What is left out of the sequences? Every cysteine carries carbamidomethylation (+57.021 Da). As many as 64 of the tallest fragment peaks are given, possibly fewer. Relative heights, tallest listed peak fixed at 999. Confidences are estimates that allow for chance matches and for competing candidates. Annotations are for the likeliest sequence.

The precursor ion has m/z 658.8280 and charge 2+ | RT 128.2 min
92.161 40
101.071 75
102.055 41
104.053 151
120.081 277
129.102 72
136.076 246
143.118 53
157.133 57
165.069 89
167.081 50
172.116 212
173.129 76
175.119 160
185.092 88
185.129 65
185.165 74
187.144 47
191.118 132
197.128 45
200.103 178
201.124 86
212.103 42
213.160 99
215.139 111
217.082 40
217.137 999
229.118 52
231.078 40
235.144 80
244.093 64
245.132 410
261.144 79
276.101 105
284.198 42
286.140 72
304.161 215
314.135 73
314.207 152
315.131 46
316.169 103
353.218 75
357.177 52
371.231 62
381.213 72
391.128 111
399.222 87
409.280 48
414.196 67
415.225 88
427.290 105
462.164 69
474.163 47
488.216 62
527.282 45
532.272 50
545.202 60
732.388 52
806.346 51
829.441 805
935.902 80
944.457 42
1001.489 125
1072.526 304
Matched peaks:
- y1, 175.12
- y2, 304.16
- y4, 532.27
- y6, 732.39
- y7, 829.44
- y7++, 415.23
- y9, 1001.49
- y10, 1072.53
- b2, 245.13
- b3, 316.17
- b5, 488.22
- a2, 217.14
- int(LA-CO), 157.13
- int(PS-H2O), 167.08
- int(SI-CO), 173.13
- int(PS), 185.09
- int(LA), 185.13
- int(SI), 201.12
- int(LD), 229.12
- int(AGD), 244.09
- int(SIL), 314.21
- int(LAGD), 357.18
- E immonium, 102.06
- M immonium, 104.05
Rank 1: MLAGDPSILDER
Estimated confidence: very high
Molecular formula: C55H93N15O20S; Calculated mass: 1315.6442 Da; Precursor mass error: -2.1 ppm; Matched intensity: 56%; Cleavages seen: 7 of 11; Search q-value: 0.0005

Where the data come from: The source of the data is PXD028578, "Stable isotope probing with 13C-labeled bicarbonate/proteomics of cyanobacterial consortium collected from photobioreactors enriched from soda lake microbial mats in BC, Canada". organism=Phormidium sp. OSCR. The sample: material: cell pellet; treatment: 13C-bicarbonate (2% 13C); setting: stirred photobioreactor, 16:8 h light:dark. Protease: trypsin. Mass spectrometer: Q Exactive. Fragmentation method: HCD.